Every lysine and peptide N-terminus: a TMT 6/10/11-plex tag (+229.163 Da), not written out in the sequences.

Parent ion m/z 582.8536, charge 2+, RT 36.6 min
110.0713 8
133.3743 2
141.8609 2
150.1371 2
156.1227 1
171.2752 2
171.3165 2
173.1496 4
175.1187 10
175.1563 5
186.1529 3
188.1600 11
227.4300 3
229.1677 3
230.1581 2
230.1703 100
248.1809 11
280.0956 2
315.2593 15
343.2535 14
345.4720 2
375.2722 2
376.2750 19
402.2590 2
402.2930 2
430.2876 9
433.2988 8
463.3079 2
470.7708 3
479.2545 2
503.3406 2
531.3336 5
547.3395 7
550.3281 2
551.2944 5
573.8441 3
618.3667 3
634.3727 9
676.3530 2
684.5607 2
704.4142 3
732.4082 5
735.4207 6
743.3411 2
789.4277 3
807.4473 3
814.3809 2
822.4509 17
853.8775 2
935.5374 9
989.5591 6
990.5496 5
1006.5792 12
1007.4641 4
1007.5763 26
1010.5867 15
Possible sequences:
#1 ISTSNGK: 55%
#2 LSTSNGK: 40%
Leucine and isoleucine cannot be told apart here.
Annotated peaks, taking the likeliest candidate:
| m/z | ion |
|---|---|
| 230.1703 | cleaved tag |
| 315.2593 | a1 |
| 343.2535 | b1 |
| 376.2750 | y1 |
| 402.2930 | a2 |
| 430.2876 | b2 |
| 433.2988 | y2 |
| 503.3406 | a3 |
| 531.3336 | b3 |
| 547.3395 | y3 |
| 573.8441 | precursor-H2O(2+) |
| 618.3667 | b4 |
| 634.3727 | y4 |
| 704.4142 | a5 |
| 732.4082 | b5 |
| 735.4207 | y5 |
| 789.4277 | b6 |
| 822.4509 | y6 |

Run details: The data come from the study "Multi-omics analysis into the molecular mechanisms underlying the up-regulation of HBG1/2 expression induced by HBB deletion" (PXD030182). In terms of species, the sample is from Homo sapiens. FASP trypsin digestion, 6-plex TMT labelling, HPLC peptide fractionation, TiO2 phosphopeptide enrichment; nano-LC (EASY-nLC 1000) C18 gradient with formic acid/acetonitrile, Orbitrap Exploris 480, DDA top-15 HCD. Sample details: strain: HUDEP2; material: cells; mixed conditions: wild type and HBB knockout. Proteins were proteolysed with trypsin. Fragmented by HCD.